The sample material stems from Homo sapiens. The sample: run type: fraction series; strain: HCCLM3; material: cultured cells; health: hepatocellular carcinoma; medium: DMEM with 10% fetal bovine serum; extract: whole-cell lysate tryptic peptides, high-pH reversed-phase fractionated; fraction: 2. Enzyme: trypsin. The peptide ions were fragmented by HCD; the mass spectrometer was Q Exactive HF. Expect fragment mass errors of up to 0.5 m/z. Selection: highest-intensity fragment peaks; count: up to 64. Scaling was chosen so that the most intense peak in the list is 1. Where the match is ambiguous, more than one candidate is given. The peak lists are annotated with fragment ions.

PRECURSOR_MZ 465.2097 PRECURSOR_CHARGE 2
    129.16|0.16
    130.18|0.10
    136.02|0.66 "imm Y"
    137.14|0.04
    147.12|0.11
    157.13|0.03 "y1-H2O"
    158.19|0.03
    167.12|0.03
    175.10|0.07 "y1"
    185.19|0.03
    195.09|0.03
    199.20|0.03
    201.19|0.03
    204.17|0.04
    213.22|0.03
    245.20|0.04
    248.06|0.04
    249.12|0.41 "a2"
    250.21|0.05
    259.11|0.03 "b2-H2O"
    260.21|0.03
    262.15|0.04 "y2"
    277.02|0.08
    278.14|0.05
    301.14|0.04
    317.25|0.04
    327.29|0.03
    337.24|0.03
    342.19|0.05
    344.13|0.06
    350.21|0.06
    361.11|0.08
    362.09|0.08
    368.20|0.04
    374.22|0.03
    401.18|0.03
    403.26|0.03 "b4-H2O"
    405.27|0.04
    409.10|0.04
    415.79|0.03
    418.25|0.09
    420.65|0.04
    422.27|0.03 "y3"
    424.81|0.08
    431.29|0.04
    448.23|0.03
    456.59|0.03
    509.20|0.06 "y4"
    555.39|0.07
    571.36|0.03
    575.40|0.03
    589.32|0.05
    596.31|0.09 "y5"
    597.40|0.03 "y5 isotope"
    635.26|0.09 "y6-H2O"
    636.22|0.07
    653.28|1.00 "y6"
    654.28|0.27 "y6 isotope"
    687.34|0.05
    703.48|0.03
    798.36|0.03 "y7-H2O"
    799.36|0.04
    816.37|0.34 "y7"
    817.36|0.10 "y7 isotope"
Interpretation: LYGSSC[Carbamidomethyl]SR (confidence 0.99)
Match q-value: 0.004
Protein: Terminal uridylyltransferase 7 (TUT7, Q5VYS8)
Location: 338-345
Precursor neutral mass: 928.405 Da